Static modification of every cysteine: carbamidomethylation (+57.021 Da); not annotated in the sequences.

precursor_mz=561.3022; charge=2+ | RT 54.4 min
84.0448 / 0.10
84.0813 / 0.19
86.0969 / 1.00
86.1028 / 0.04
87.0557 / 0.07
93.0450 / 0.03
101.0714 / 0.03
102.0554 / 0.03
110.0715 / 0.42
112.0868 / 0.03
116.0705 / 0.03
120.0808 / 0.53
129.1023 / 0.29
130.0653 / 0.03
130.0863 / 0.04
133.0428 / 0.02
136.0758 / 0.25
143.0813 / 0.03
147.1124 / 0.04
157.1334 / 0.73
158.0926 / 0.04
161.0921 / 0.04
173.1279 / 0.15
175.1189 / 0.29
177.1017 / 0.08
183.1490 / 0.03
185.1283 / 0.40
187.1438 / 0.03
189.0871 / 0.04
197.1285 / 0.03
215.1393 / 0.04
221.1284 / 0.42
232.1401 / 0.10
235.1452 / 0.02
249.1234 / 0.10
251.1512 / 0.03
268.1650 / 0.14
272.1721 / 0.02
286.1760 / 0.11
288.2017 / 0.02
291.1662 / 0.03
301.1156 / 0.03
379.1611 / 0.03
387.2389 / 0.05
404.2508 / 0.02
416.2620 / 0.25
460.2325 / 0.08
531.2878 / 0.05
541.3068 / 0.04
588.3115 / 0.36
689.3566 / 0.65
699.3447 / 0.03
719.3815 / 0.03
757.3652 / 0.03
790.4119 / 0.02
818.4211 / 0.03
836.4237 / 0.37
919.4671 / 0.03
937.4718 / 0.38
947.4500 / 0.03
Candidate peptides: {"ALTFTGDQLR": "99%"}
Modified residues: none; Formula: C49H80N14O16; Theoretical neutral mass: 1120.5877 Da; Precursor error: +1.9 ppm; Intensity explained: 73%; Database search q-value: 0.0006; Taxon: Dreissena polymorpha; Measured neutral mass: 1120.590 Da
Matched peaks:
mz,ion
175.1189,y1
288.2017,y2
416.2620,y3
531.2878,y4
588.3115,y5
689.3566,y6
836.4237,y7
937.4718,y8
185.1283,b2
286.1760,b3
158.0926,y1-NH3
818.4211,y7-H2O
919.4671,y8-H2O
460.2325,y8-H2O(2+)
268.1650,b3-H2O
157.1334,a2
187.1438,int. LT-CO
197.1285,int. LT-H2O
215.1393,int. LT
221.1284,int. TF-CO
249.1234,int. TF
301.1156,int. GDQ
84.0448,immonium Q-NH3
86.0969,immonium L/I
101.0714,immonium Q
112.0868,immonium R-NH3
120.0808,immonium F

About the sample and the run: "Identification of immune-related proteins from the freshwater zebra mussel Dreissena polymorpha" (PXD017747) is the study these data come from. Origin (species): Dreissena polymorpha. Digestion: trypsin. Acquired on Q Exactive HF.